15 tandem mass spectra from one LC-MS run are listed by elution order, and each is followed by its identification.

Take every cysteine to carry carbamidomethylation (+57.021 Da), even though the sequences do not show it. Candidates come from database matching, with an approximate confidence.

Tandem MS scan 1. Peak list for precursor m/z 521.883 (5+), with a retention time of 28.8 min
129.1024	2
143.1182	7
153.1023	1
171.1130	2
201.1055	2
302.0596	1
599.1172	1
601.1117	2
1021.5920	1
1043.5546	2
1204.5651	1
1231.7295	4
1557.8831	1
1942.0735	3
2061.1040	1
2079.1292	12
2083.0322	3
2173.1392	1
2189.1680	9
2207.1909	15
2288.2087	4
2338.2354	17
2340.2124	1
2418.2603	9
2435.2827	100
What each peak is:
y9+ 1021.5920
y11+ +PL 1231.7295
y14+ +PTQ 1557.8831
y17+ +NNR 1942.0735
y18+ +H 2079.1292
y19+ +Q 2207.1909
y20+ +M 2338.2354
y21+ +P 2435.2827
b2+ +AV 171.1130
y18-H2O+ 2061.1040
y19-H2O+ 2189.1680
y21-NH3+ 2418.2603
b2-H2O+ 153.1023
a2+ 143.1182
Proposed peptide: AVPMQHNNRPTQPLKGRTVRASF (0.90)

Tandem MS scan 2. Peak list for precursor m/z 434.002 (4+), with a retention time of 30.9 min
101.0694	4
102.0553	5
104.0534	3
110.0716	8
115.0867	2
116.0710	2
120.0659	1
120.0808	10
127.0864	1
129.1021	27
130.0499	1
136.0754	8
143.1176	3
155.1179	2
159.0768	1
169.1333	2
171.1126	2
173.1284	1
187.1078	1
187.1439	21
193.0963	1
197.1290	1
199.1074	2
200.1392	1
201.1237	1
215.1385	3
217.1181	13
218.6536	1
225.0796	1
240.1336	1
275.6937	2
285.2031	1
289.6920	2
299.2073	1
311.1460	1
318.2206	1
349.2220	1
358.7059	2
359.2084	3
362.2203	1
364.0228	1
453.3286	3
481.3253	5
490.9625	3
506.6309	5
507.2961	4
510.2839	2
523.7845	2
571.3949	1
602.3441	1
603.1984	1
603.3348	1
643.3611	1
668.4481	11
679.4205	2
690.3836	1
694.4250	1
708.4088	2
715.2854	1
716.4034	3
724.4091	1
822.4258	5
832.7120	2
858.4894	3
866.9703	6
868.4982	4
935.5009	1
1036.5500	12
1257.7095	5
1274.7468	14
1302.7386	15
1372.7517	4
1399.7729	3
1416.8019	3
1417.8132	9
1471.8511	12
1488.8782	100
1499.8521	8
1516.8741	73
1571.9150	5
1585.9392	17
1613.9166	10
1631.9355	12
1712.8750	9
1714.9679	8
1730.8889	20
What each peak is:
y1+ +T 120.0659
y2+ +P 217.1181
y6++ 349.2220
y13+ 1631.9355
b2+ +TL 215.1385
b8+ 1036.5500
b11+ +KRP 1417.8132
b12+ +V 1516.8741
b13+ +P 1613.9166
y1-H2O+ 102.0553
y2-H2O+ 199.1074
y6-H2O+ 679.4205
y11-H2O+ 1372.7517
b2-H2O+ 197.1290
b4-H2O+ 481.3253
b10-H2O+ 1302.7386
b11-H2O+ 1399.7729
b12-NH3+ 1499.8521
a2+ 187.1439
a12+ 1488.8782
a13+ 1585.9392
Imm-Q 101.0694
Imm-F 120.0808
Proposed peptide: TLKRFFQDKRPVPT (0.90)

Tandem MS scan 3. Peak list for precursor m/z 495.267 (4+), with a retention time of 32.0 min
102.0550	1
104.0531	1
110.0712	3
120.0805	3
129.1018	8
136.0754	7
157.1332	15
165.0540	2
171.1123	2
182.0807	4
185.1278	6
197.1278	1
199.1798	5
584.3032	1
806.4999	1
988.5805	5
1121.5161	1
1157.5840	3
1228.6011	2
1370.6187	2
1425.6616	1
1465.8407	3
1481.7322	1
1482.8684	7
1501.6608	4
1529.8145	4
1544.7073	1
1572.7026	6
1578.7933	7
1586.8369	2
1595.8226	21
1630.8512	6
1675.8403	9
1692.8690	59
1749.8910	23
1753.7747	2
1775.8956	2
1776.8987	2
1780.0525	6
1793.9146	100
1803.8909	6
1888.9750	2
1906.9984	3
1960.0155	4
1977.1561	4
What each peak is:
y1+ +Y 182.0807
y10+ 1157.5840
y14+ 1595.8226
y15+ +P 1692.8690
y16+ +T 1793.9146
y17+ +I 1906.9984
b2+ +AI 185.1278
y13-NH3+ 1481.7322
y14-NH3+ 1578.7933
y15-NH3+ 1675.8403
y16-H2O+ 1775.8956
y16-NH3+ 1776.8987
y17-H2O+ 1888.9750
a2+ 157.1332
Imm-M 104.0531
Imm-Y 136.0754
Proposed peptide: AITPPNRAPPPSGRMRPY (0.90)

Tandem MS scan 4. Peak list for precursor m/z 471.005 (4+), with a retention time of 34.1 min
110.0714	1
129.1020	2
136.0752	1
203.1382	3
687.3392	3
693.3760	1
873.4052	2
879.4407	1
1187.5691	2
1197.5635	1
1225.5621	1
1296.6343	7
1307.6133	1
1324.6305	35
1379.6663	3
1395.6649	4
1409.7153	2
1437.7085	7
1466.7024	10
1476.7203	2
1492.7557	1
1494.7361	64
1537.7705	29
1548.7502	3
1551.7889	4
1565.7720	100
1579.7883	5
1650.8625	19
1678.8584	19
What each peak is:
y2+ +LA 203.1382
b6+ 687.3392
b8+ +GE 873.4052
b11+ +SRA 1187.5691
b12+ +H 1324.6305
b13+ +L 1437.7085
b14+ +G 1494.7361
b15+ +A 1565.7720
b16+ +L 1678.8584
b12-NH3+ 1307.6133
b14-H2O+ 1476.7203
b15-NH3+ 1548.7502
a12+ 1296.6343
a13+ 1409.7153
a15+ 1537.7705
a16+ 1650.8625
Imm-H 110.0714
Proposed peptide: VSQRTDGESRAHLGALLA (0.90)

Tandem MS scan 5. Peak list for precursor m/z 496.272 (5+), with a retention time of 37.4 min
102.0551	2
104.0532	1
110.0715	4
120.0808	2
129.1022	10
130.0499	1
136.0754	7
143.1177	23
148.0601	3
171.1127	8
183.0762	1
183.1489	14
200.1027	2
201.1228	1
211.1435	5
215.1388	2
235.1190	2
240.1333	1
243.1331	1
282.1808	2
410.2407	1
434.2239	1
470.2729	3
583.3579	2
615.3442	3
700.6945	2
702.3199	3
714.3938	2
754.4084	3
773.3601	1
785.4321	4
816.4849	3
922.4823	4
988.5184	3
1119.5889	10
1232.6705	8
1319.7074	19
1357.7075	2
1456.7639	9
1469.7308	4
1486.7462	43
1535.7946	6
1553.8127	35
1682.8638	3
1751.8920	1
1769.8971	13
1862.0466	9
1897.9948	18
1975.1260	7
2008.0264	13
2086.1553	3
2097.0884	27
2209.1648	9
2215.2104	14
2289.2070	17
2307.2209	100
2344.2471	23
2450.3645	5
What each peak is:
y7+ 816.4849
y10+ +SSE 1119.5889
y11+ +L 1232.6705
y12+ +S 1319.7074
y13+ +H 1456.7639
y14+ +P 1553.8127
y15+ +E 1682.8638
y16+ +S 1769.8971
y17+ +K 1897.9948
y19+ +AQ 2097.0884
y21+ +PI 2307.2209
b2+ +AV 171.1127
b21+ 2289.2070
y5-NH3+ 615.3442
y14-H2O+ 1535.7946
y16-H2O+ 1751.8920
y18-H2O+ 2008.0264
a2+ 143.1177
int. PI-CO 183.1489
int. AQ 200.1027
int. SL 201.1228
int. PI 211.1435
int. PH 235.1190
int. PIA 282.1808
int. PIAQ 410.2407
Imm-E 102.0551
Imm-M 104.0532
Imm-H 110.0715
Proposed peptide: AVPIAQKSEPHSLSSEALMRRAV (0.99)

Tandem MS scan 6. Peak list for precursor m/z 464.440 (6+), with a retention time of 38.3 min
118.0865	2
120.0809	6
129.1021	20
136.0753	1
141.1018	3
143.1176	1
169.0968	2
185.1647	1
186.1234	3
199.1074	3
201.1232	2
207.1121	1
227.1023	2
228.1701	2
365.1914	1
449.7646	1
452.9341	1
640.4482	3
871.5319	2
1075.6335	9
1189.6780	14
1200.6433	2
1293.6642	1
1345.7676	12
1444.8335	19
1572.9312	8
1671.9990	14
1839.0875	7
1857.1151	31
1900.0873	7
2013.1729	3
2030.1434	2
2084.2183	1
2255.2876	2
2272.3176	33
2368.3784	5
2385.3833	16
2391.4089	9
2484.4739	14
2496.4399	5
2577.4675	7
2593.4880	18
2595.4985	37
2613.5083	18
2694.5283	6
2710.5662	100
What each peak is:
y1+ +V 118.0865
y19+ 2272.3176
y20+ +L 2385.3833
y21+ +V 2484.4739
y22+ +E 2613.5083
y23+ +P 2710.5662
b2+ +AP 169.0968
b22+ 2593.4880
y17-NH3+ 2030.1434
y19-NH3+ 2255.2876
y20-NH3+ 2368.3784
y22-H2O+ 2595.4985
a2+ 141.1018
int. PE-CO 199.1074
int. PE 227.1023
Proposed peptide: APEVLPKPRMRGLLARRLRNHMAV (0.90)

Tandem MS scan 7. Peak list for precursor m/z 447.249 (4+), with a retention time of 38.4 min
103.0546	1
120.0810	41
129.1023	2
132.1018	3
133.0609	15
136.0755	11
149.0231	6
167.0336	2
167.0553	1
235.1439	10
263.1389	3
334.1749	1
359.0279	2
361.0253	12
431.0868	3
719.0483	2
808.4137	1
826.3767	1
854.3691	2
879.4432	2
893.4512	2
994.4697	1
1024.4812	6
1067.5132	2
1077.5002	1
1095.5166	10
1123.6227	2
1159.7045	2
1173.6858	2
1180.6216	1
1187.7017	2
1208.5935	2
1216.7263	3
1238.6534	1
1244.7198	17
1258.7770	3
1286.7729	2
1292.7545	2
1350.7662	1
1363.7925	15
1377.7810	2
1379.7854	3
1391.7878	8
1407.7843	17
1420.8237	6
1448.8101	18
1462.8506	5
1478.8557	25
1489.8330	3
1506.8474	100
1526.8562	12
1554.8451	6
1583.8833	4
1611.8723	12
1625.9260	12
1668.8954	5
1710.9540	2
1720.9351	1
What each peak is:
y2+ +GG 133.0609
b2+ +VY 263.1389
b3+ +A 334.1749
b10+ 1173.6858
b11+ +L 1286.7729
b13+ +YG 1506.8474
b15+ +FG 1710.9540
y15-H2O+ 1668.8954
b13-NH3+ 1489.8330
a2+ 235.1439
a11+ 1258.7770
a13+ 1478.8557
Imm-F 120.0810
Imm-Y 136.0755
Proposed peptide: VYALKRQGRTLYGFGG (0.90)

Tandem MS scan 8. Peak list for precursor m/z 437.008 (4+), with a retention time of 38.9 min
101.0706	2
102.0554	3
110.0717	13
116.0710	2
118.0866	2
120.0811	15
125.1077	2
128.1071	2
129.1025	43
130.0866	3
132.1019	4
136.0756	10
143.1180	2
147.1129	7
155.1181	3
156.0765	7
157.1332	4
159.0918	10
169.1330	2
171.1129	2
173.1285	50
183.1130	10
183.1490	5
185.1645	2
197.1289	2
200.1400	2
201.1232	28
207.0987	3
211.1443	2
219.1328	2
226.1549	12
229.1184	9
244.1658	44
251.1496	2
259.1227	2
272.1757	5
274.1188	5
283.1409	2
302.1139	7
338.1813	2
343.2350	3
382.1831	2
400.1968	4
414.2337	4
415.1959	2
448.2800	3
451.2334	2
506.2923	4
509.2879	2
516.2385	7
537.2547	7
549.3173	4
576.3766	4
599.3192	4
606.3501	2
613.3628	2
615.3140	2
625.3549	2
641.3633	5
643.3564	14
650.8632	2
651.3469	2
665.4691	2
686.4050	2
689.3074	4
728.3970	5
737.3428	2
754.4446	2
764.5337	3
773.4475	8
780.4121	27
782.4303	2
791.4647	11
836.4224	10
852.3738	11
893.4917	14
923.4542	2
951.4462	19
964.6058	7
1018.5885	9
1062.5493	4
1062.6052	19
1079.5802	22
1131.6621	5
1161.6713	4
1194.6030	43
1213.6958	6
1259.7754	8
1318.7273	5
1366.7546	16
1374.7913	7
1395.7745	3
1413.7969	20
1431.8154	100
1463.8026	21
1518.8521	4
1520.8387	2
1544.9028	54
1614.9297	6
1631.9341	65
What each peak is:
y1+ +I 132.1019
y2+ +S 219.1328
y4+ +KT 448.2800
y5+ +K 576.3766
y7+ +SQ 791.4647
y9+ +NL 1018.5885
y10+ +I 1131.6621
y11+ +K 1259.7754
y12+ +D 1374.7913
y13+ +G 1431.8154
y14+ +L 1544.9028
y15+ +S 1631.9341
b2+ +LS 201.1232
y7-H2O+ 773.4475
y13-H2O+ 1413.7969
y15-NH3+ 1614.9297
b2-H2O+ 183.1130
a2+ 173.1285
int. LG-CO 143.1180
int. LG 171.1129
int. LGDK 414.2337
Imm-Q 101.0706
Proposed peptide: LSLGDKINLSQKKTSI (0.99)

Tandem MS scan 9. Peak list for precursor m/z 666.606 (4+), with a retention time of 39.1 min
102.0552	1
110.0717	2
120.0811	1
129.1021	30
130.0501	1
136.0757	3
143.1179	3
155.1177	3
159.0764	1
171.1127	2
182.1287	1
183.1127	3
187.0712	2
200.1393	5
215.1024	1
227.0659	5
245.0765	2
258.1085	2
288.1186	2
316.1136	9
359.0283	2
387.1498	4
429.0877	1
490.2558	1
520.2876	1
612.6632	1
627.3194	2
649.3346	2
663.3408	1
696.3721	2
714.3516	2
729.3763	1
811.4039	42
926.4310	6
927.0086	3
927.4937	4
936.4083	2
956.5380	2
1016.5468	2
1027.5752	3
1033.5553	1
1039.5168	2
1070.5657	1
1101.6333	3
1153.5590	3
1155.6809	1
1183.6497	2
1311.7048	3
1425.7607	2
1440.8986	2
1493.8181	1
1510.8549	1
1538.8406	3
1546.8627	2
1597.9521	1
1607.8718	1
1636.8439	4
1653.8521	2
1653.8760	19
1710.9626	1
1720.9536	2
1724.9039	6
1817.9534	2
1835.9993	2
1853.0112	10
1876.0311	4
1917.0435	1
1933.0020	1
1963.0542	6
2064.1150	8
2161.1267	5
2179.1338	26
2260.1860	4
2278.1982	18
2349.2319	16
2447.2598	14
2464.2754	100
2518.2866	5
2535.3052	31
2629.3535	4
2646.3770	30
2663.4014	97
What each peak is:
y4+ 490.2558
y5+ +H 627.3194
y6+ +S 714.3516
y7+ +P 811.4039
y8+ +D 926.4310
y9+ +L 1039.5168
y10+ +N 1153.5590
y14+ 1636.8439
y22+ 2464.2754
y23+ +A 2535.3052
b2+ +KA 200.1393
b10+ 1027.5752
b11+ +K 1155.6809
b14+ +NLQ 1510.8549
b17+ +NLD 1853.0112
b17++ 927.0086
y21-H2O+ 2349.2319
y22-NH3+ 2447.2598
y23-NH3+ 2518.2866
b2-H2O+ 182.1287
b2-NH3+ 183.1127
b14-NH3+ 1493.8181
b15-NH3+ 1607.8718
b16-NH3+ 1720.9536
b17-NH3+ 1835.9993
precursor+ 2663.4014
Imm-H 110.0717
Proposed peptide: KAPSGRMSIVKNLQNLDPSHRISD (0.90)

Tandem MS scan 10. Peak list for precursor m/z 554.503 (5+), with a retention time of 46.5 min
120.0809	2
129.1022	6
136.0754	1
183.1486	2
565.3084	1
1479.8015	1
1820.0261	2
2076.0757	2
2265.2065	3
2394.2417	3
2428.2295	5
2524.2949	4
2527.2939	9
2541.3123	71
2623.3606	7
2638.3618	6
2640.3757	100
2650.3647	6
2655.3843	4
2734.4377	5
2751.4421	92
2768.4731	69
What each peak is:
y5+ 565.3084
y13+ 1479.8015
y16+ +LAR 1820.0261
y19+ +RCE 2265.2065
y20+ +E 2394.2417
y21+ +F 2541.3123
y22+ +V 2640.3757
y21-NH3+ 2524.2949
y22-NH3+ 2623.3606
precursor+ 2768.4731
Imm-F 120.0809
Imm-Y 136.0754
Proposed peptide: KVFERCELARTLKRLGMDGYRGI (0.90)

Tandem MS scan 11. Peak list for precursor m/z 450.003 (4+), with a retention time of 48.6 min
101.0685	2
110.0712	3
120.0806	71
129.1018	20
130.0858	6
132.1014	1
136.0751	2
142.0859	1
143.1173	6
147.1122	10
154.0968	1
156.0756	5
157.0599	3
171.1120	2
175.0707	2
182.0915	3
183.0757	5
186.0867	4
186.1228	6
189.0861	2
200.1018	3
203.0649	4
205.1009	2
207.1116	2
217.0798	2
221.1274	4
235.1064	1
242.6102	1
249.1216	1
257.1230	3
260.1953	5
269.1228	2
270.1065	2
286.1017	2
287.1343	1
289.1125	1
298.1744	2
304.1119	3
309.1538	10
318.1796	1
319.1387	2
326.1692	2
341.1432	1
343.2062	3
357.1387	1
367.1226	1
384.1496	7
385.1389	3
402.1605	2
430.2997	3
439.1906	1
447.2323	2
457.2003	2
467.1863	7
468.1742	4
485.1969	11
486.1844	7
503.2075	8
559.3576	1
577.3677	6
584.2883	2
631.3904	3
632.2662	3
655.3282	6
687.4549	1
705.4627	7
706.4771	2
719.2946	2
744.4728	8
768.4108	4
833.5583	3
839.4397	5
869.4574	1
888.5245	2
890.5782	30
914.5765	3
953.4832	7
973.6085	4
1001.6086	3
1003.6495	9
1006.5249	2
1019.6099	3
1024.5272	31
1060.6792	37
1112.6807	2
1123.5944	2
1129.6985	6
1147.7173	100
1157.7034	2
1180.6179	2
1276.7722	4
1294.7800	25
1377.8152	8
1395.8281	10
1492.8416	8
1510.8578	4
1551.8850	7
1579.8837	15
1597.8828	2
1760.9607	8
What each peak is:
y1+ +K 147.1122
y2+ +L 260.1953
y4+ +GL 430.2997
y5+ +F 577.3677
y6+ +K 705.4627
y7+ +K 833.5583
y8+ +G 890.5782
y10+ +GI 1060.6792
y11+ +S 1147.7173
y12+ +F 1294.7800
y13+ +T 1395.8281
y14+ +D 1510.8578
y15+ +S 1597.8828
b2+ +QA 200.1018
b3+ +S 287.1343
b4+ +D 402.1605
b5+ +T 503.2075
y1-H2O+ 129.1018
y1-NH3+ 130.0858
y11-H2O+ 1129.6985
y12-H2O+ 1276.7722
y13-H2O+ 1377.8152
y14-H2O+ 1492.8416
y15-H2O+ 1579.8837
b2-H2O+ 182.0915
b2-NH3+ 183.0757
b3-H2O+ 269.1228
b3-NH3+ 270.1065
b4-H2O+ 384.1496
b5-H2O+ 485.1969
b5-NH3+ 486.1844
b6-H2O+ 632.2662
b7-H2O+ 719.2946
int. GI-CO 143.1173
int. GI 171.1120
int. SD-CO 175.0707
int. GK 186.1228
int. DT-CO 189.0861
int. SD 203.0649
int. FS-CO 207.1116
int. DT 217.0798
int. TF-CO 221.1274
int. FS 235.1064
int. TF 249.1216
int. SDT-H2O 286.1017
int. SDT 304.1119
int. FGL 318.1796
Imm-F 120.0806
Proposed peptide: QASDTFSGIGKKFGLLK (0.99)

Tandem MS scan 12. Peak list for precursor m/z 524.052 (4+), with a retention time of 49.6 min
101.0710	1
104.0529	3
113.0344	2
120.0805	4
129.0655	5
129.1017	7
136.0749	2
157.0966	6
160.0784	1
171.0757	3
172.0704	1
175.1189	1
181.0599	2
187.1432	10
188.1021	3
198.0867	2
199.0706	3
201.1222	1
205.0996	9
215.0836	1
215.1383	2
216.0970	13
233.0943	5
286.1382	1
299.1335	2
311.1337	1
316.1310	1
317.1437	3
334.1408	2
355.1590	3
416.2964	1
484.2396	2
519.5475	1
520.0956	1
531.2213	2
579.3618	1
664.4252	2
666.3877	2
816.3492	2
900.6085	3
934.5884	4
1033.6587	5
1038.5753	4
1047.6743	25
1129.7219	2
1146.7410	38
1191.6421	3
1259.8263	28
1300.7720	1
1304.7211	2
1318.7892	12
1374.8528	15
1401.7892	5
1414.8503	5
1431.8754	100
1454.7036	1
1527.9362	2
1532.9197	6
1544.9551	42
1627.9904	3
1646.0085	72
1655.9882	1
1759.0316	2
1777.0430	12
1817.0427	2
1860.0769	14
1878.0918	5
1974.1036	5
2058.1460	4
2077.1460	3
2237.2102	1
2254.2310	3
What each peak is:
y3+ +KRI 416.2964
y7+ 900.6085
y8+ +F 1047.6743
y9+ +V 1146.7410
y10+ +I 1259.8263
y11+ +D 1374.8528
y12+ +G 1431.8754
y13+ +L 1544.9551
y14+ +T 1646.0085
y15+ +M 1777.0430
y16+ +T 1878.0918
b2+ +TN 216.0970
b3+ +T 317.1437
y9-NH3+ 1129.7219
y12-NH3+ 1414.8503
y13-NH3+ 1527.9362
y14-H2O+ 1627.9904
y15-H2O+ 1759.0316
y16-H2O+ 1860.0769
b2-H2O+ 198.0867
b2-NH3+ 199.0706
b3-H2O+ 299.1335
b5-H2O+ 531.2213
b8-H2O+ 816.3492
a2+ 188.1021
precursor-H2O++++ 519.5475
int. TL-CO 187.1432
int. IS 201.1222
int. TM-CO 205.0996
int. TM-H2O 215.0836
int. TL 215.1383
int. TM 233.0943
int. LGD 286.1382
int. TMT-H2O 316.1310
int. TMT 334.1408
Imm-M 104.0529
Imm-F 120.0805
Proposed peptide: TNTMTLGDIVFKRISKRI (0.99)

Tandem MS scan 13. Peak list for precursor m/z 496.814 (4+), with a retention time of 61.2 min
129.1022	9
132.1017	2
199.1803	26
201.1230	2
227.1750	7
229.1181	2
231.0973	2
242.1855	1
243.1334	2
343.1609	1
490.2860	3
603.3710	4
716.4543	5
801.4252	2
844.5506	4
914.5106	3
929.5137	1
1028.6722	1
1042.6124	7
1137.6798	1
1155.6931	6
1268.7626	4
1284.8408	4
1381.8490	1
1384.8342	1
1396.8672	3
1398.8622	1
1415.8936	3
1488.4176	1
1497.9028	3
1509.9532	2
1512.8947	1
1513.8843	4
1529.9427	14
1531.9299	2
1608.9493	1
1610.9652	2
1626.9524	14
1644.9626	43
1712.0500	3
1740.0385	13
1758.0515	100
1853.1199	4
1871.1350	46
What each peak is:
y1+ +L 132.1017
y4+ +KTE 490.2860
y5+ +L 603.3710
y6+ +L 716.4543
y7+ +K 844.5506
y9+ +AL 1028.6722
y11+ +KK 1284.8408
y12+ +M 1415.8936
y13+ +N 1529.9427
y14+ +D 1644.9626
y15+ +L 1758.0515
y16+ +L 1871.1350
b2+ +LL 227.1750
b11+ 1268.7626
b12+ +L 1381.8490
b16+ 1853.1199
y2-H2O+ 243.1334
y12-NH3+ 1398.8622
y13-NH3+ 1512.8947
y14-H2O+ 1626.9524
y15-H2O+ 1740.0385
a2+ 199.1803
int. LD-CO 201.1230
int. LD 229.1181
int. TE 231.0973
int. LK 242.1855
int. LDN 343.1609
Proposed peptide: LLLDNMKKALKLLKTEL (0.99)

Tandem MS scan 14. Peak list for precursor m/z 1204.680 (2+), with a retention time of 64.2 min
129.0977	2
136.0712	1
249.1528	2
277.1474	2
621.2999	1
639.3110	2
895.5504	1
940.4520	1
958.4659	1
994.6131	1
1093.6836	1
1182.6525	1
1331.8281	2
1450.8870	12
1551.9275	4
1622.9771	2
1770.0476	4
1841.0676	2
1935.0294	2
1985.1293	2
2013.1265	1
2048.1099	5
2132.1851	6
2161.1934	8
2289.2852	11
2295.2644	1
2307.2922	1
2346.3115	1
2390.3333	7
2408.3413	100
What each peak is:
y7+ 895.5504
y8+ +V 994.6131
y9+ +V 1093.6836
y12+ +PFL 1450.8870
y13+ +T 1551.9275
y14+ +A 1622.9771
y15+ +F 1770.0476
y16+ +A 1841.0676
y18+ +GS 1985.1293
y19+ +F 2132.1851
y20+ +Y 2295.2644
b6+ 639.3110
b9+ +FAT 958.4659
b17+ 1935.0294
b18+ +L 2048.1099
b19+ +L 2161.1934
b20+ +K 2289.2852
b6-H2O+ 621.2999
b9-H2O+ 940.4520
precursor+ 2408.3413
Proposed peptide: LYFGSAFATPFLVVRHQLLKT (0.99)

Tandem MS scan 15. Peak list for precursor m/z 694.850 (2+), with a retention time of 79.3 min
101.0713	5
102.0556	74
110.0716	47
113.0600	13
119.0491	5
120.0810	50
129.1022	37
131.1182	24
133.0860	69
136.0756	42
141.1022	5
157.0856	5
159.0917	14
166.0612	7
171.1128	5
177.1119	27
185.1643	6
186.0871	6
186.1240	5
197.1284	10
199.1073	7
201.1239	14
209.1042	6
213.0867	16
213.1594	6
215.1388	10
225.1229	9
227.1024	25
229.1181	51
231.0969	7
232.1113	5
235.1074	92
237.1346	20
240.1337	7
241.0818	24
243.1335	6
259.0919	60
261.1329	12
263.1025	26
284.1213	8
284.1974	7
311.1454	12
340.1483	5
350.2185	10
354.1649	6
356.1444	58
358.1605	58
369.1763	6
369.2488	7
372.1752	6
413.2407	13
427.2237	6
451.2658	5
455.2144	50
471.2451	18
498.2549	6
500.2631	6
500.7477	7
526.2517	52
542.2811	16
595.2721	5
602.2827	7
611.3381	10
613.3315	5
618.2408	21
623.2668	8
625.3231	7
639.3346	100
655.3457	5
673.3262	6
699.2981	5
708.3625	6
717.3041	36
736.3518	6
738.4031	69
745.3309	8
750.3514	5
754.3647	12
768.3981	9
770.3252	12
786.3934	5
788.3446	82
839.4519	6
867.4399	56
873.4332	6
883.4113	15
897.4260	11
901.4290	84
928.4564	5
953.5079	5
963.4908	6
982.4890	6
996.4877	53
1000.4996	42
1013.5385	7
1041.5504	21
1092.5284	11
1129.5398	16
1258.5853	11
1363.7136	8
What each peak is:
y1+ +L-(amid) 131.1182
b2+ +DF 263.1025
b5+ +PEE 618.2408
b6+ +V 717.3041
b7+ +A 788.3446
b8+ +I 901.4290
b9+ +V 1000.4996
b10+ +E 1129.5398
b11+ +E 1258.5853
b6-H2O+ 699.2981
b8-H2O+ 883.4113
b9-H2O+ 982.4890
a2+ 235.1074
a8+ 873.4332
int. VAI 284.1974
int. EEV-H2O 340.1483
int. PEE 356.1444
int. EEV 358.1605
int. EVAI 413.2407
int. PEEV 455.2144
int. IVEE 471.2451
int. PEEVA 526.2517
int. PEEVAI 639.3346
Imm-E 102.0556
Imm-F 120.0810
Proposed peptide: DFPEEVAIVEEL-(amid) (0.99)

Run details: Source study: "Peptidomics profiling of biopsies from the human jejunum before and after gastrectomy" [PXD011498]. Taxonomy: Homo sapiens. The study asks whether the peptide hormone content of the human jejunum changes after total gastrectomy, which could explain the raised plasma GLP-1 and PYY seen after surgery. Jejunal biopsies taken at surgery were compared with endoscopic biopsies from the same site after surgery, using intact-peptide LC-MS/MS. The sample: material: jejunum biopsy tissue; extract: peptides, guanidine HCl homogenate, acetonitrile precipitation, HLB solid phase extraction, reduced and alkylated. Digestion: none; peptides measured without protease treatment. The data come from Q Exactive.